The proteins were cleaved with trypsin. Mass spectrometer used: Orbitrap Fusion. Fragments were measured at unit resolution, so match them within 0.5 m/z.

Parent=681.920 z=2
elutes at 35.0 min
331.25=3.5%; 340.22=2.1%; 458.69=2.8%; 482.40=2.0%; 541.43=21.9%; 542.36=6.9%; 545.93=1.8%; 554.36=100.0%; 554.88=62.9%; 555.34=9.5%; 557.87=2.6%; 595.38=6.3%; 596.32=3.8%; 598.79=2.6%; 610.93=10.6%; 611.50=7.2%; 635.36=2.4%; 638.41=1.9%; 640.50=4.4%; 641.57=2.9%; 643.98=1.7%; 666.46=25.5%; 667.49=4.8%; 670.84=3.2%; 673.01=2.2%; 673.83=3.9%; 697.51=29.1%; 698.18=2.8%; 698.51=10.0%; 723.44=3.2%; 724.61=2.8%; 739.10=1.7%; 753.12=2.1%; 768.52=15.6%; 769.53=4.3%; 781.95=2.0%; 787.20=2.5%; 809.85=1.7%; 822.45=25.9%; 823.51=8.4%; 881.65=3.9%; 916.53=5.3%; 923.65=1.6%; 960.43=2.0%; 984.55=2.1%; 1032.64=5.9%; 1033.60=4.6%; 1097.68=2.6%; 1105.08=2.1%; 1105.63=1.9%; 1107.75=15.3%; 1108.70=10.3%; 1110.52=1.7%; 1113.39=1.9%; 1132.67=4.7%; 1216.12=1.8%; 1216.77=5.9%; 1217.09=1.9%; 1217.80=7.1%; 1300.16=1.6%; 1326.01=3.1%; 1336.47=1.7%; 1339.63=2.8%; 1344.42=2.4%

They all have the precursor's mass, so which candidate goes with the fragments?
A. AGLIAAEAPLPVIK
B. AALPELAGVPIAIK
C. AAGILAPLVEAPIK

B, i.e. AALPELAGVPIAIK. The b and y ions that match come to 3 for A, 16 for B and 3 for C.

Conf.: almost certain, 99%
Peak assignments: y3+ 331.25; y5+ 541.43; y5+ iso1 542.36; y11++ 554.36; b6+ 595.38; y12++ 610.93; y6+ 640.50; b7+ 666.46; b7+ iso1 667.49; precursor-H2O++ 673.01; y7+ 697.51; b8+ 723.44; y8+ 768.52; y8+ iso1 769.53; b9+ 822.45; b9+ iso1 823.51; y9+ 881.65; b11+ 1032.64; b11+ iso1 1033.60; y11+ 1107.75; y11+ iso1 1108.70; b13+ 1216.77